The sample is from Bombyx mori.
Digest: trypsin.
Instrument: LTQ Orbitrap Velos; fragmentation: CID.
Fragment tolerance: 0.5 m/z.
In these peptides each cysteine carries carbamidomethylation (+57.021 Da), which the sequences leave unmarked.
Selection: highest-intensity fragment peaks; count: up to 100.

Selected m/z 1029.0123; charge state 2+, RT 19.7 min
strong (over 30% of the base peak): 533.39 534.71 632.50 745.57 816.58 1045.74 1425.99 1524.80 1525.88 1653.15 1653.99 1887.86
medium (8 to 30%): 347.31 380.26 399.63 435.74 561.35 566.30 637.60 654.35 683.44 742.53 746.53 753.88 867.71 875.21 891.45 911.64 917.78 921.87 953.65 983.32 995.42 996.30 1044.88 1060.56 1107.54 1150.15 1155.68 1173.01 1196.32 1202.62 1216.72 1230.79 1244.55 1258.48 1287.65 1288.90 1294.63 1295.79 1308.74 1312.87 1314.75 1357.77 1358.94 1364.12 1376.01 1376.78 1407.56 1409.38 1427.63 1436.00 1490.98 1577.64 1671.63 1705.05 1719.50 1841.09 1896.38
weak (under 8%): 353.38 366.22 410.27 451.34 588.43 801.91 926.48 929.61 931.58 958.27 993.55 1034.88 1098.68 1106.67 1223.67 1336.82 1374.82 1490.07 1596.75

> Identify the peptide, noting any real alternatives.
#1 AVSFYDSDQDLALVADLSK [very strong]

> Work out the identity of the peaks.
y3 at 347.31, y5 at 533.39, y6 at 632.50, y7 at 745.57, y8 at 816.58, y9 at 929.61, y12 at 1287.65, y13 at 1374.82, y15 at 1653.15, y18^2 at 993.55, b6 at 683.44, b14 at 1524.80, y9-H2O at 911.64, y13-NH3 at 1357.77, b11-H2O at 1223.67, b12-H2O at 1294.63, a7 at 742.53, y7 13C at 746.53, y13-NH3 13C at 1358.94, b14 13C at 1525.88, y15 13C at 1653.99

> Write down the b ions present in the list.
b6 and b14.

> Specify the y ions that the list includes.
y3, y5, y6, y7, y8, y9, y12, y13, y15 and y18.

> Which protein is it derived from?
RNA helicase (BmVLG, O01378), residues 531 to 549; it is shared, with other genes numbering 3.